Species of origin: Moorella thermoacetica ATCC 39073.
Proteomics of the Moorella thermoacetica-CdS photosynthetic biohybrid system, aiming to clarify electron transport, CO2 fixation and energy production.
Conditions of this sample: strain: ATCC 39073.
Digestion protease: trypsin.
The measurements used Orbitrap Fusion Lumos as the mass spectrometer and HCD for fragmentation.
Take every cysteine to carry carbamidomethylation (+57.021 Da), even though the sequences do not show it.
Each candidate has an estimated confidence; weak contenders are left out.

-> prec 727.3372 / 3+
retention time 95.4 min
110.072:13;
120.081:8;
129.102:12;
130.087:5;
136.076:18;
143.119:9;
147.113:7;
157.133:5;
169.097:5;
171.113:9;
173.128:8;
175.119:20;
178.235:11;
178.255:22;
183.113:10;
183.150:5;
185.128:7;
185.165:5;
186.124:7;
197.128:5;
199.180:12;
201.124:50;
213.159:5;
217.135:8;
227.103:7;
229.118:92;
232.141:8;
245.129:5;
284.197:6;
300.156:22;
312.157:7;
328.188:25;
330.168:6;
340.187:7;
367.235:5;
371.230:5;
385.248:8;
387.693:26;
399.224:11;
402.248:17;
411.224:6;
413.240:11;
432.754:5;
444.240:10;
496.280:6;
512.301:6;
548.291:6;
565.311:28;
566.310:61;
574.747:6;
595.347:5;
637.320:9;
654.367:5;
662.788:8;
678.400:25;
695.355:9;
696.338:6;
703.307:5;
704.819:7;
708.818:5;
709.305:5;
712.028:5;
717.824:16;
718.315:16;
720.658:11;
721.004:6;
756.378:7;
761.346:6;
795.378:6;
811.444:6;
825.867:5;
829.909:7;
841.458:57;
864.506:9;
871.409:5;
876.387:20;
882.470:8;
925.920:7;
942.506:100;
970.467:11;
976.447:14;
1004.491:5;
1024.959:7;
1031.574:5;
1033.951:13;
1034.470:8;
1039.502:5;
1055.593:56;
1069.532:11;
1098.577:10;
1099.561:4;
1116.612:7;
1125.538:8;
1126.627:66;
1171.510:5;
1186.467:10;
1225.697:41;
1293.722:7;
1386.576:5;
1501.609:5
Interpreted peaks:
229.12  b2
566.31  y4
201.12  a2
876.39  y15++
175.12  y1
976.45  y17++
1033.95  y18++
120.08  Imm-F
925.92  y16++
312.16  b3-H2O
1024.96  y18-H2O++
330.17  b3
411.22  b4-H2O
795.38  y6
1039.50  y8
825.87  y14++
Potential peptides:
1) IDTVTETQGSSPFNDPFFR plus a sodium ion in place of a proton (+21.982 Da), site not determined (90%)